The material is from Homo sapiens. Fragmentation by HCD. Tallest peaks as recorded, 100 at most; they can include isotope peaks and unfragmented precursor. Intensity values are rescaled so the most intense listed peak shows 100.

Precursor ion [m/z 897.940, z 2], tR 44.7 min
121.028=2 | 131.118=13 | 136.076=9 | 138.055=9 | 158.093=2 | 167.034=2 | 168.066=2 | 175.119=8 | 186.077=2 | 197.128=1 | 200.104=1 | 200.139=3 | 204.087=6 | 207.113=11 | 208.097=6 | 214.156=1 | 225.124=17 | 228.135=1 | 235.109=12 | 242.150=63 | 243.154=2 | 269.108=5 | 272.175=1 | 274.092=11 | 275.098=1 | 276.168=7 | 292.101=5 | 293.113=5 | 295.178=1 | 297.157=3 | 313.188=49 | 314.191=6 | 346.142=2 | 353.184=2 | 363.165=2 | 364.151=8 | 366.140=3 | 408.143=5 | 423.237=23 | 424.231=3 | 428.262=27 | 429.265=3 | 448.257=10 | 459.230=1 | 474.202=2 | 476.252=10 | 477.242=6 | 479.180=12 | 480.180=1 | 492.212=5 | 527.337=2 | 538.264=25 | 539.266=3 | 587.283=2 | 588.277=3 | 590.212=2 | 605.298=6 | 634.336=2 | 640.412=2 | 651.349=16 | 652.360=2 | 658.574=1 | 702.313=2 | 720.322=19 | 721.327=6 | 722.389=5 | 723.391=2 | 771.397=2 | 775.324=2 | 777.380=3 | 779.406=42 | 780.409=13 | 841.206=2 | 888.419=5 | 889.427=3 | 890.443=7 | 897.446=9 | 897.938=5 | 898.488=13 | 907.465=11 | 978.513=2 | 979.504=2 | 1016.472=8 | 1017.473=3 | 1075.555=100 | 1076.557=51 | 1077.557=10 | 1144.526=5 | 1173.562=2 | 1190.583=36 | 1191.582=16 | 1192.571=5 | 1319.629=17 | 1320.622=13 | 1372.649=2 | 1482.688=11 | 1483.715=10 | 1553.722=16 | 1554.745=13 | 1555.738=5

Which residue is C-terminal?
That is arginine (R).

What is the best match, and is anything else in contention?
  LQAYEDPAQGALDFTR (confidence 99%)

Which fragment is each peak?
y1 (175.119) | y2 (276.168) | y3 (423.237) | y4 (538.264) | y5 (651.349) | y6 (722.389) | y7 (779.406) | y8 (907.465) | y9 (978.513) | y10 (1075.555) | y11 (1190.583) | y12 (1319.629) | y13 (1482.688) | y14 (1553.722) | b2 (242.150) | b3 (313.188) | b4 (476.252) | b5 (605.298) | b6 (720.322) | b8 (888.419) | b9 (1016.472) | b11 (1144.526) | b13 (1372.649) | y1-NH3 (158.093) | y8-NH3 (890.443) | y11-NH3 (1173.562) | b2-NH3 (225.124) | b3-H2O (295.178) | b4-NH3 (459.230) | b5-H2O (587.283) | b6-H2O (702.313) | a2 (214.156) | a4 (448.257) | prec(2+) (897.938) | internal QA (200.104) | internal AY-CO (207.113) | internal AY (235.109) | internal YE (293.113) | internal PAQ (297.157) | internal AYE-H2O (346.142) | internal QAY (363.165) | internal AYE (364.151) | internal YED (408.143) | internal AYED (479.180) | internal QAYE (492.212) | imm(Y) (136.076) | b2+i (243.154) | b3+i (314.191) | internal AYED+i (480.180) | y4+i (539.266) | b6+i (721.327) | y6+i (723.391) | y7+i (780.409) | b8+i (889.427) | b9+i (1017.473) | y10+i (1076.557) | y10+2i (1077.557) | y11+i (1191.582) | y12+i (1320.622)

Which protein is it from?
Ephrin type-A receptor 1 (EPHA1, P21709), residues 602 to 617.

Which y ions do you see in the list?
y1, y2, y3, y4, y5, y6, y7, y8, y9, y10, y11, y12, y13 and y14.